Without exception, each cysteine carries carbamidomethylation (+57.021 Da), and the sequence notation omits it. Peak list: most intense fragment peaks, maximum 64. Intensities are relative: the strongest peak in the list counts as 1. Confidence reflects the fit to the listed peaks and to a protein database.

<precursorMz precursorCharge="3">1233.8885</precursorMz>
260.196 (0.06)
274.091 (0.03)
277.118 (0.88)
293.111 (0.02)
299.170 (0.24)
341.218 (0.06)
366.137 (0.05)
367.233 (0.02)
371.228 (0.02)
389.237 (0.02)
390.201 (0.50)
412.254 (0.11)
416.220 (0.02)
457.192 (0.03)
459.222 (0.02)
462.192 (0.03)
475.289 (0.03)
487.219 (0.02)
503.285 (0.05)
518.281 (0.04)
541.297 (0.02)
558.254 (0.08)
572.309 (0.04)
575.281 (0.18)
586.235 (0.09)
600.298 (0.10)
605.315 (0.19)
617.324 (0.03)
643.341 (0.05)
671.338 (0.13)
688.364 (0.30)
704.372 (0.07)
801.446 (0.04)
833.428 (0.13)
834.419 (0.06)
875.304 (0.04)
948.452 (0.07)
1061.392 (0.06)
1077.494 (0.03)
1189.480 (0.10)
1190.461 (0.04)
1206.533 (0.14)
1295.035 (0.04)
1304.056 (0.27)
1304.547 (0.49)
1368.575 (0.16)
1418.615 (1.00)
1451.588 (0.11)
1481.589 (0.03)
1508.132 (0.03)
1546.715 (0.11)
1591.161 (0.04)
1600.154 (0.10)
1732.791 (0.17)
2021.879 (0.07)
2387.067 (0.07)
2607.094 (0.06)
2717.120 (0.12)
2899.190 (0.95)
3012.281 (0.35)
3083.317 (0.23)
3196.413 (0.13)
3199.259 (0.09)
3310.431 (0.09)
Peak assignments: 260.20 y2 +LK; 389.24 y3 +E; 518.28 y4 +E; 605.32 y5 +S; 704.37 y6 +V; 833.43 y7 +E; 948.45 y8 +D; 1077.49 y9 +E; 1206.53 y10 +E; 1418.62 y12 +PD; 1546.72 y13 +K; 1732.79 y14 +W; 2021.88 y16 +CE; 2607.09 y21; 1304.06 y21^2; 1368.58 y22^2 +E; 2899.19 y23 +Y; 3012.28 y24 +I; 3083.32 y25 +A; 3310.43 y27 +IN; 277.12 b2 +FE; 390.20 b3 +I; 503.29 b4 +I; 617.32 b5 +N; 688.36 b6 +A; 801.45 b7 +I; 371.23 y3-H2O; 1304.55 y11-NH3; 1295.04 y21-H2O^2; 600.30 b5-NH3; 671.34 b6-NH3; 475.29 a4; 293.11 internal YE; 299.17 internal INA; 341.22 internal IIN; 412.25 internal IINA; 457.19 internal EPTE; 586.24 internal PTEEE
Putative peptide: FEIINAIYEPTEEECEWKPDEEDEVSEELK
Match confidence: almost certain, 99%
Mods: only the fixed ones | Formula: C162H239N35O62S | Error: +2.5 ppm | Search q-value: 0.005

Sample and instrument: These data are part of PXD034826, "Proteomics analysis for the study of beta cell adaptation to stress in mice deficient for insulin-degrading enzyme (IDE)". The sample was sourced from Mus musculus. Conditions of this sample: strain: NOD; material: pancreatic islets. Digestion was done with trypsin. The spectra were recorded on timsTOF. Fragment peaks have been charge-reduced to 1+ wherever their charge could be determined.